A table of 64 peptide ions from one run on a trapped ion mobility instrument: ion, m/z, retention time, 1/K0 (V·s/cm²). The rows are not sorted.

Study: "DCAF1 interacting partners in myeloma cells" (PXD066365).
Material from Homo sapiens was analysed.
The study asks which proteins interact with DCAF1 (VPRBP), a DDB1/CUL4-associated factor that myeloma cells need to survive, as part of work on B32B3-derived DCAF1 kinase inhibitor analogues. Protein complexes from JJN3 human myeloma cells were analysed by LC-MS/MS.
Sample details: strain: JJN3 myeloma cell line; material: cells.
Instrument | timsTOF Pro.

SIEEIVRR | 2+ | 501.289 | 42.2 min | 0.814
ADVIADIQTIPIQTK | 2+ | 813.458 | 89.6 min | 1.058
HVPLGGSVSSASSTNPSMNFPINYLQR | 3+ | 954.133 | 90.9 min | 0.968
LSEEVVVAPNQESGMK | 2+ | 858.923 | 61.0 min | 1.036
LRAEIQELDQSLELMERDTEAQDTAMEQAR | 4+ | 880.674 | 100.4 min | 1.030
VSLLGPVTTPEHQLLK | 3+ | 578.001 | 81.8 min | 0.849
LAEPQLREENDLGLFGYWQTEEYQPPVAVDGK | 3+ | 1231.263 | 103.7 min | 1.120
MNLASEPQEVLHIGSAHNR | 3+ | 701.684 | 70.7 min | 0.944
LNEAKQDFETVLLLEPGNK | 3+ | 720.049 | 89.9 min | 0.960
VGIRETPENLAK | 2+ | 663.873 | 44.0 min | 0.942
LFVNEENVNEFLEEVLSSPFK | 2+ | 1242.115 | 118.8 min | 1.314
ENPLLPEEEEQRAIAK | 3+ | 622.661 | 64.2 min | 0.898
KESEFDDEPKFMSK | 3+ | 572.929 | 51.3 min | 0.842
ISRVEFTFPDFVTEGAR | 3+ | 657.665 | 95.5 min | 0.849
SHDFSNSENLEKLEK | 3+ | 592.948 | 47.6 min | 0.871
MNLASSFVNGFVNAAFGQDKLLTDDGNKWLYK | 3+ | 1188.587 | 112.6 min | 1.227
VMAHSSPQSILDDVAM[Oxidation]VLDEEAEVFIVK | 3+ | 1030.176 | 118.9 min | 1.097
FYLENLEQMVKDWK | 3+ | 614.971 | 106.1 min | 0.886
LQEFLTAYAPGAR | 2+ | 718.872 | 79.8 min | 0.968
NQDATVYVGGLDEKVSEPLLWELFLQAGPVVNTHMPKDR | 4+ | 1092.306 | 110.6 min | 1.171
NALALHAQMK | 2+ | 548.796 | 39.5 min | 0.879
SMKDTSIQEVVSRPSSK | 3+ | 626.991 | 46.3 min | 0.895
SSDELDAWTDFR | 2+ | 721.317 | 89.7 min | 0.969
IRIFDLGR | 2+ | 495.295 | 69.3 min | 0.838
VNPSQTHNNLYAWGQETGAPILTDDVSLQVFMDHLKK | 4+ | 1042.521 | 104.9 min | 1.061
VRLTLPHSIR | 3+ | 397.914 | 51.3 min | 0.765
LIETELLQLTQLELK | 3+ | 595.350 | 109.5 min | 0.864
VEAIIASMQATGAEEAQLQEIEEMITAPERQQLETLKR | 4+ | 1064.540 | 112.7 min | 1.193
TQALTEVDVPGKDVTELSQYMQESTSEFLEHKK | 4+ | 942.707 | 103.6 min | 1.075
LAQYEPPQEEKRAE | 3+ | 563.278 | 39.8 min | 0.823
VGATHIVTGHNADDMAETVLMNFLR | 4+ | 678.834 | 104.2 min | 0.930
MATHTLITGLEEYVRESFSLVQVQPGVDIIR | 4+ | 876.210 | 115.5 min | 1.061
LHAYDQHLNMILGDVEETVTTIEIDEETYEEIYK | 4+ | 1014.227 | 118.2 min | 0.949
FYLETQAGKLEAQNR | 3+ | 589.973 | 63.6 min | 0.851
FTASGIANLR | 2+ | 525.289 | 61.9 min | 0.852
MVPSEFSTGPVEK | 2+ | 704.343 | 61.1 min | 0.955
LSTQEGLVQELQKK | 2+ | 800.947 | 59.5 min | 1.095
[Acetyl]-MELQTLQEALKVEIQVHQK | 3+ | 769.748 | 106.1 min | 1.010
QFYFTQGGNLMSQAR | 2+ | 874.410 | 82.9 min | 1.076
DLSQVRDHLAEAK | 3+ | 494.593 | 50.7 min | 0.761
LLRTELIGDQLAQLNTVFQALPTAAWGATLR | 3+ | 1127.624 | 115.5 min | 1.154
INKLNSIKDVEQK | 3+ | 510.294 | 38.7 min | 0.801
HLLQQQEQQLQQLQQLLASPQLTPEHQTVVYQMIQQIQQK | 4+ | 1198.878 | 110.3 min | 1.310
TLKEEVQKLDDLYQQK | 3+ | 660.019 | 78.3 min | 0.855
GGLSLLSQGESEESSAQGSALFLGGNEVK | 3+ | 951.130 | 98.0 min | 1.174
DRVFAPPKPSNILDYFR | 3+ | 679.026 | 95.2 min | 0.867
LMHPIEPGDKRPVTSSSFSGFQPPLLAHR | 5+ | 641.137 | 78.4 min | 0.970
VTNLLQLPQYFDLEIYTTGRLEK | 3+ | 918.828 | 110.6 min | 1.040
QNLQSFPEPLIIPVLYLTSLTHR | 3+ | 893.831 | 118.1 min | 1.119
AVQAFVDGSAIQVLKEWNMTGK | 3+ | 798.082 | 103.1 min | 1.029
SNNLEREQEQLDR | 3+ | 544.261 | 40.4 min | 0.773
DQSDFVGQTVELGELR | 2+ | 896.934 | 92.5 min | 1.064
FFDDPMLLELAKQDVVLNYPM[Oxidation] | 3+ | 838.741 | 113.3 min | 0.945
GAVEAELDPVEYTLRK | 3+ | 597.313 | 78.8 min | 0.847
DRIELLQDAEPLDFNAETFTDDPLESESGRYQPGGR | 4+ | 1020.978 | 102.8 min | 0.953
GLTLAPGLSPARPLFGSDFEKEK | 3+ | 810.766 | 89.7 min | 1.041
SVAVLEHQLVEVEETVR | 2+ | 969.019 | 94.6 min | 1.170
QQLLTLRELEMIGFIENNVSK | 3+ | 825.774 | 108.3 min | 0.944
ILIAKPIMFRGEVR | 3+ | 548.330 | 67.9 min | 0.881
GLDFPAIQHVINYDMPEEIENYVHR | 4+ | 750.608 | 107.0 min | 0.955
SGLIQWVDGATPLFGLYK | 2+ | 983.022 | 111.9 min | 1.172
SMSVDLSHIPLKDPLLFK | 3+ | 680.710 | 98.7 min | 0.932
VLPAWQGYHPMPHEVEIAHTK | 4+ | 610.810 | 68.5 min | 0.855
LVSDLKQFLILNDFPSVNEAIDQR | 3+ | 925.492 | 108.5 min | 0.975